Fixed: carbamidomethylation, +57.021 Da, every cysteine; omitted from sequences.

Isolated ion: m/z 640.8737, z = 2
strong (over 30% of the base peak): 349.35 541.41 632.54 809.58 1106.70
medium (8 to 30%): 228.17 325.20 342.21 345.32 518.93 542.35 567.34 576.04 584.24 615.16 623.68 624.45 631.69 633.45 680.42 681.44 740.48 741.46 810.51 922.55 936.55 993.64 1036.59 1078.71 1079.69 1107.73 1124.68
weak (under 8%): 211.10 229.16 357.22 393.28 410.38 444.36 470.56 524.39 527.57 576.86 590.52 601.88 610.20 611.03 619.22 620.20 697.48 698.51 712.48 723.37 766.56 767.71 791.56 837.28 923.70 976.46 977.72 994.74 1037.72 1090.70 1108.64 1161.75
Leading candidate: LNNLERPVGIR
P(correct): 0.99
Next best: none close
Chemical formula: C55H97N19O16
Precursor mass error: -2.5 ppm
Bonds covered: 8 of 10
Precursor neutral mass: 1279.733 Da
Residues the ladder does not order: L1-N2, L4-E5
Ions assigned:
  211.10 b2-NH3
  228.17 b2
  325.20 b3-NH3
  342.21 b3
  345.32 y3
  349.35 y6++
  444.36 y4
  470.56 y8++
  524.39 y5-NH3
  527.57 y9++
  541.41 y5
  542.35 y5 M+1
  567.34 b5-NH3
  584.24 b5 or y10++
  680.42 y6-NH3
  681.44 y6-NH3 M+1
  697.48 y6
  712.48 a6
  723.37 b6-NH3
  740.48 b6
  741.46 b6 M+1
  809.58 y7-NH3 or a7
  922.55 y8-NH3
  923.70 y8-NH3 M+1
  936.55 b8
  993.64 b9
  994.74 b9 M+1
  1036.59 y9-NH3
  1037.72 y9-NH3 M+1
  1078.71 a10
  1106.70 b10
  1107.73 b10 M+1

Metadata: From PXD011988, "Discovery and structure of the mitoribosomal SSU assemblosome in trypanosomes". Source organism: Trypanosoma brucei brucei TREU927. Experimental condition: strain: TREU927; material: affinity-purified mitoribosomal small subunit assembly intermediate. Digestion was done with trypsin. MS instrument: LTQ Orbitrap Elite. Low-resolution MS/MS; allow 0.5 m/z on fragment masses.